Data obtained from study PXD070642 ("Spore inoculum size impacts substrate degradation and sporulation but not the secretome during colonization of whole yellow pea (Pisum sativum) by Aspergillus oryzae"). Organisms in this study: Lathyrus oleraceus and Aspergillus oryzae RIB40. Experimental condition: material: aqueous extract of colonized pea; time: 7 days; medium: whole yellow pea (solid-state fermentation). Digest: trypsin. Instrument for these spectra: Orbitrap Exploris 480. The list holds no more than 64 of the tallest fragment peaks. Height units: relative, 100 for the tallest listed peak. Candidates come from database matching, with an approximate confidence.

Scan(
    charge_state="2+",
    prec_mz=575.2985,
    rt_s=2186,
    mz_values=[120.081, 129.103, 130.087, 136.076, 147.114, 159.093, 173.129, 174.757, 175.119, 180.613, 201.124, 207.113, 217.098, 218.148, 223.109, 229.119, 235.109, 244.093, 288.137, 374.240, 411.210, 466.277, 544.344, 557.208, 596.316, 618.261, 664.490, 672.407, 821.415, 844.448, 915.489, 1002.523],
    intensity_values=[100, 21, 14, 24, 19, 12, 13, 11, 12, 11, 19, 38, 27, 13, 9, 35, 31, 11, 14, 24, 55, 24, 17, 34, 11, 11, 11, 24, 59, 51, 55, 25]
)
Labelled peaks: 120.081 imm(F); 129.103 y1-H2O; 130.087 y1-NH3; 147.114 y1; 201.124 y2-NH3; 207.113 a2; 217.098 b2-H2O; 218.148 y2; 235.109 b2; 244.093 internal AGD; 288.137 b3-H2O; 374.240 y4; 544.344 y6; 672.407 y8; 844.448 y10; 915.489 y11; 1002.523 y12
What it could be: {"FSAGDGAGIGVAK": "near certain"}
PTMs: none
Chemical formula: C50H80N14O17
Monoisotopic mass: 1148.5826 Da
Precursor mass error: -0.1 ppm
Bond coverage: 8 of 12
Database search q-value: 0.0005
From protein: DNA, SC003 (AO090003000239, Q2ULW8)
Neutral mass: 1148.582 Da
Residues the ladder does not order: G4-D5, G6-A7, G8-I9, G10-V11